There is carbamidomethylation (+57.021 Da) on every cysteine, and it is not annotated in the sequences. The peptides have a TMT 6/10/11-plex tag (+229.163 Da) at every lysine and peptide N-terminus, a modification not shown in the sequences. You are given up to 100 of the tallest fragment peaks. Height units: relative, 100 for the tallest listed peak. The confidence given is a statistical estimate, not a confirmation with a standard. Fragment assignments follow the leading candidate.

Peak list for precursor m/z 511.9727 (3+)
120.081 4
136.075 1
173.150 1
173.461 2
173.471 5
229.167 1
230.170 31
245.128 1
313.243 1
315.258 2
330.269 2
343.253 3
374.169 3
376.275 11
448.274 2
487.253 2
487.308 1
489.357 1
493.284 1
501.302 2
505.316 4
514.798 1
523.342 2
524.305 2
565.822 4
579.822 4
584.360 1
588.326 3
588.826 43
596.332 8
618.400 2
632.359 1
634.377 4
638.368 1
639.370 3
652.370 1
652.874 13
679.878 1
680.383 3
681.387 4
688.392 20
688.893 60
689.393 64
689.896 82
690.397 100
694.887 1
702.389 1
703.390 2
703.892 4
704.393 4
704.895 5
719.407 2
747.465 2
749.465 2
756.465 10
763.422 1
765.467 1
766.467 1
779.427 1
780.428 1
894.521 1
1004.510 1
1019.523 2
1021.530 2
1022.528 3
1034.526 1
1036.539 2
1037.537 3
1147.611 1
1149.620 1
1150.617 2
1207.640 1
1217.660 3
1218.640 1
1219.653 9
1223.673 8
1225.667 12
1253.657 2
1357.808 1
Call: no confident match
Precursor neutral mass: 1532.896 Da

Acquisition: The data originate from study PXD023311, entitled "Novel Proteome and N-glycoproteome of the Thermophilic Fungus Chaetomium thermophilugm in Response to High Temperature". Sample: Thermochaetoides thermophila. Sample conditions: strain: CGMCC 3.17990; material: mycelium; medium: CCM medium; time: 3 days growth; temperature: 30, 50 and 55 °C mixed in one TMT set; fraction: 4. Digestion was done with trypsin. Fragmentation by HCD; spectra measured on Q Exactive Plus.